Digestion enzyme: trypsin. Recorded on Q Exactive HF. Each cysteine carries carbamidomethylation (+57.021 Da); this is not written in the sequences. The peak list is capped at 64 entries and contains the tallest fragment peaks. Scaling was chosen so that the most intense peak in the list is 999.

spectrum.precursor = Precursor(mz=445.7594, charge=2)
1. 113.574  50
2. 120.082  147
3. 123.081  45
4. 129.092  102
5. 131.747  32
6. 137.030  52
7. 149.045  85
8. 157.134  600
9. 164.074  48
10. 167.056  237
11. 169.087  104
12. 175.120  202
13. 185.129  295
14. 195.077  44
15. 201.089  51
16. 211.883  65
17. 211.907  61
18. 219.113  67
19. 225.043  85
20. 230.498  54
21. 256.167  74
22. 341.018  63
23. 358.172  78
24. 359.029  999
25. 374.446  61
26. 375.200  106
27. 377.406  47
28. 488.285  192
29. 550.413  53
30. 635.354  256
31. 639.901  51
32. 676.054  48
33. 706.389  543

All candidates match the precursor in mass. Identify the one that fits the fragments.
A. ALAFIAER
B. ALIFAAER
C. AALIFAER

ALAFIAER (A). b and y ions that find a matching peak: 7 for A, 4 for B and 4 for C.

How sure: 0.99
Assignments:
120.08 → imm. F
157.13 → a2
175.12 → y1
185.13 → b2
201.09 → internal-AE
219.11 → internal-AF
256.17 → b3
358.17 → y3-NH3
375.20 → y3
488.29 → y4
635.35 → y5
706.39 → y6